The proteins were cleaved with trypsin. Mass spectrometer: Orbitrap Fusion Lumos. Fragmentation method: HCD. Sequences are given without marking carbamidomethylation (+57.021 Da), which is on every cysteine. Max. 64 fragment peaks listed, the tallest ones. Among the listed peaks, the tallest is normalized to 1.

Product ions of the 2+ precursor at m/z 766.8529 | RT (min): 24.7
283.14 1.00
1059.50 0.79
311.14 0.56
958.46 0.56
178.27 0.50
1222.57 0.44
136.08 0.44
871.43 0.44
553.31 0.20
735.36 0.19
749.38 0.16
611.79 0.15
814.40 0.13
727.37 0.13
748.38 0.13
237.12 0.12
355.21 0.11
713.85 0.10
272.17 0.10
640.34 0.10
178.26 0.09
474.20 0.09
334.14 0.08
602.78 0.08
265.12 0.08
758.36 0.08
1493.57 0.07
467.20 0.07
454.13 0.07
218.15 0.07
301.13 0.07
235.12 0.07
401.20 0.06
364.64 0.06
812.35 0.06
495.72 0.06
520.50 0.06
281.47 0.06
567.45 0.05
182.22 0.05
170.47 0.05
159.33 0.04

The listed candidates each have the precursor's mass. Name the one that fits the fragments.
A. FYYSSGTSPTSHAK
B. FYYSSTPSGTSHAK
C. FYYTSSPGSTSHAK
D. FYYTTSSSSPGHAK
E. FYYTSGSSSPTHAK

Choice E, FYYTSGSSSPTHAK. b and y ions that find a matching peak: 9 for A, 7 for B, 9 for C, 8 for D and 13 for E.

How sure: 0.99
Fragment matches: 283.14 -> a2, 1059.50 -> y11, 311.14 -> b2, 958.46 -> y10, 1222.57 -> y12, 136.08 -> imm. Y, 871.43 -> y9, 553.31 -> y5, 611.79 -> y12++, 814.40 -> y8, 727.37 -> y7, 237.12 -> int YT-CO, 355.21 -> y3, 640.34 -> y6, 474.20 -> b3, 602.78 -> y12-H2O++, 265.12 -> int YT, 218.15 -> y2